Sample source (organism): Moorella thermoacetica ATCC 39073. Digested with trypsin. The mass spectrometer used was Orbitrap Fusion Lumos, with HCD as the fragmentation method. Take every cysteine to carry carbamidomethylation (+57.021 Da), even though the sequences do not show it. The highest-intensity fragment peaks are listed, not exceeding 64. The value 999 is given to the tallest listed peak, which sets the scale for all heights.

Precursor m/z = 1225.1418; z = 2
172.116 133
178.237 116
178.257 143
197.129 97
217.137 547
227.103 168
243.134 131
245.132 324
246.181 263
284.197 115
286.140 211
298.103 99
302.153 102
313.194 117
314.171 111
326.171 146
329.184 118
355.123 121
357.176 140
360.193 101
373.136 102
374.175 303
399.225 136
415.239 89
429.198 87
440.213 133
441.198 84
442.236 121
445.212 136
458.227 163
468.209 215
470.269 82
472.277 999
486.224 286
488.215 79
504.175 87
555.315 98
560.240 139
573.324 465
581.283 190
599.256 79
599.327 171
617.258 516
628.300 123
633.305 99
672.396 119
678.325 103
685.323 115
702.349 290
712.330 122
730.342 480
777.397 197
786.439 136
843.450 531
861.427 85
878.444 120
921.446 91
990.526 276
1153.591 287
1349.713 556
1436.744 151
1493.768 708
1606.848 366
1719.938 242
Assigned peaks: 246.18 (y2), 472.28 (y4), 573.32 (y5), 672.40 (y6), 786.44 (y7), 843.45 (y8), 990.53 (y9), 1153.59 (y10), 1349.71 (y12), 1436.74 (y13), 1493.77 (y14), 1719.94 (y16), 245.13 (b2), 374.18 (b3), 445.21 (b4), 560.24 (b5), 617.26 (b6), 730.34 (b7), 555.32 (y5-H2O), 599.26 (b6-H2O), 712.33 (b7-H2O), 217.14 (a2), 702.35 (a7), 197.13 (internal-PV), 227.10 (internal-PE), 243.13 (internal-IE), 284.20 (internal-GII), 286.14 (internal-DGI), 314.17 (internal-IEA), 326.17 (internal-PEV), 357.18 (internal-ADGI), 360.19 (internal-PVY), 373.14 (internal-EADG), 399.23 (internal-DGII), 429.20 (internal-IEAD), 678.33 (internal-PVYFGN)
Top candidate: MIEADGIIIGSPVYFGNVTPEVK, near certain
Elemental formula: C112H177N25O34S
Precursor mass error: +3.3 ppm
Explained intensity: 71%
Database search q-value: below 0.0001
Source protein: NADPH-dependent FMN reductase (Moth_1770, Q2RHL8)
Residues: 75-97
Organism: Moorella thermoacetica
Observed mass: 2448.269 Da
Residues whose order the peaks leave open: M1-I2, P12-V13, P20-E21, V22-K23